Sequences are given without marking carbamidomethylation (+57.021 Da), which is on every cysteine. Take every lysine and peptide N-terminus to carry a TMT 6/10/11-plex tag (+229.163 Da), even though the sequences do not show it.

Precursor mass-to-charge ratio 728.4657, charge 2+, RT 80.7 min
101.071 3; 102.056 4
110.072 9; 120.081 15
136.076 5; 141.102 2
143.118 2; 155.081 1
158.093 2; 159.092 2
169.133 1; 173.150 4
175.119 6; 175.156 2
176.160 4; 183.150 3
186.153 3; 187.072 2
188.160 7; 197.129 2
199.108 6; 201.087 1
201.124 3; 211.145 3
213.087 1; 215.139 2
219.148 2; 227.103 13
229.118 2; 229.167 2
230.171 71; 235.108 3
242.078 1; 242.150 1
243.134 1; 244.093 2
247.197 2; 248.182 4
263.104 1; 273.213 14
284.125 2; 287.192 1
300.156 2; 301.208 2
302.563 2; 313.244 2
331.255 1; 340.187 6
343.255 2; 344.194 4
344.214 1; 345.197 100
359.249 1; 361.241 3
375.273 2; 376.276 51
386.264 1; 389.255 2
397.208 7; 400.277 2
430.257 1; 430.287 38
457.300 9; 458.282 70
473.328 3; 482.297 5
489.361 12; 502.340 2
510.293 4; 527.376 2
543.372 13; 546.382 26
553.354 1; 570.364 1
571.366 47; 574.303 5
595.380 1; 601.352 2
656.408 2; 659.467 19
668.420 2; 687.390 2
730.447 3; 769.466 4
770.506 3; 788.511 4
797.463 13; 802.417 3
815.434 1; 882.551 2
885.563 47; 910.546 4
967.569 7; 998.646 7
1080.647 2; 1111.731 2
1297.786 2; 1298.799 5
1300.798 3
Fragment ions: 102.056 (imm. E) | 183.150 (LP-28 internal) | 199.108 (PE-28 internal) | 211.145 (LP internal) | 215.139 (EL-28 internal) | 227.103 (PE internal) | 230.171 (intact tag) | 243.134 (EL internal) | 300.156 (ELG internal) | 340.187 (LPE internal) | 345.197 (b1) | 359.249 (y1-17) | 376.276 (y1) | 397.208 (PELG internal) | 430.287 (a2) | 458.282 (b2) | 489.361 (y2) | 510.293 (PELGI internal) | 543.372 (a3) | 546.382 (y3) | 553.354 (b3-18) | 571.366 (b3) | 659.467 (y4) | 668.420 (b4) | 769.466 (a5) | 770.506 (y5-18) | 788.511 (y5) | 797.463 (b5) | 882.551 (a6) | 885.563 (y6) | 910.546 (b6) | 967.569 (b7) | 998.646 (y7) | 1080.647 (b8) | 1111.731 (y8)
Hits:
* DILPELGIK | 0.99
Backbone bonds with an ion: 8 of 8
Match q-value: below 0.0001
Measured neutral mass: 1454.917 Da
Order taken from the database: none

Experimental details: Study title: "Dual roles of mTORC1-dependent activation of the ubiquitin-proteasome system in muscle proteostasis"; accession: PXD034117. The sample is from Mus musculus. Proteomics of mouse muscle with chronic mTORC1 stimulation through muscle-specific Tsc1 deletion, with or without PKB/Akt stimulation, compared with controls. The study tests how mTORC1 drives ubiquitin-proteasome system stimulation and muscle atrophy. Sample details: material: skeletal muscle. The protein sample was treated with trypsin for digestion. Tandem mass spectra were obtained on Q Exactive HF.